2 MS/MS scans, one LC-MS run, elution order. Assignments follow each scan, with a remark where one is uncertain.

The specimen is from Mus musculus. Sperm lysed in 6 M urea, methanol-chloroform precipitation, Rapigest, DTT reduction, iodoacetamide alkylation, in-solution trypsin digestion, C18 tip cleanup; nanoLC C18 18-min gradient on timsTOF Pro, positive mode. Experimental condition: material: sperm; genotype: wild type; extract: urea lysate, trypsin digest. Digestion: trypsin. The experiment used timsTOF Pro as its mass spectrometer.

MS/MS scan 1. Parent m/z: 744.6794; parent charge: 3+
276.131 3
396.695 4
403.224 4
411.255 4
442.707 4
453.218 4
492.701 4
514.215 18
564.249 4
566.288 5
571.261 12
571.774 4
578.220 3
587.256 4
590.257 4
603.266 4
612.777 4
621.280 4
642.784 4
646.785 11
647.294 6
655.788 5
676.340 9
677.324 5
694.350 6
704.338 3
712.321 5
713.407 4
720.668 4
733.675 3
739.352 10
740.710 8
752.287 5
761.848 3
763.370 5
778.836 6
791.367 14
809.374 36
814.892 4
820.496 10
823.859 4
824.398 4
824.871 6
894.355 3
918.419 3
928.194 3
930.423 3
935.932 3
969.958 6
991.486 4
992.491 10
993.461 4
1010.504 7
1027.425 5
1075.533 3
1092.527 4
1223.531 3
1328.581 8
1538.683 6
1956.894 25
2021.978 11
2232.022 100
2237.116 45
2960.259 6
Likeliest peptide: unknown

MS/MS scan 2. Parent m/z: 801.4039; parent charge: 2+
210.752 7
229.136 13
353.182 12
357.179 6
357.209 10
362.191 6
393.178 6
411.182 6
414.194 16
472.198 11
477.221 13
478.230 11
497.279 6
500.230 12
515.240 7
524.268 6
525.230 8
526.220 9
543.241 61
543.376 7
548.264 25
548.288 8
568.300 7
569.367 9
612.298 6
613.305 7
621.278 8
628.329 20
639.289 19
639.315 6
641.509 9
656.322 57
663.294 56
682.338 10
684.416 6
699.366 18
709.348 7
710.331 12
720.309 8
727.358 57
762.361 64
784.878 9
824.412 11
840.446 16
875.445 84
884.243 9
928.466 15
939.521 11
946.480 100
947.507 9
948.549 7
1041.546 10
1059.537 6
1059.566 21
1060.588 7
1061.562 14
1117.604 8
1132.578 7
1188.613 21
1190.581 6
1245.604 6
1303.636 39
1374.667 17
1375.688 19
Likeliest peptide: (+57.02)-GLADELALVDADTNK
ID confidence: 65%
Not ruled out: something else (prob. 35%)
Explained peaks:
y4+	477.221
y5+	548.264
y6+	663.294
y7+	762.361
y8+	875.445
y9+	946.480
y10+	1059.566
y11+	1188.613
y12+	1303.636
y13+	1374.667
b4+	414.194
b5+	543.241
b6+	656.322
b7+	727.358
b8+	840.446
b9+	939.521
y9-H2O+	928.466
y10-H2O+	1041.546
b5-H2O+	525.230
b7-H2O+	709.348
a6+	628.329
a7+	699.366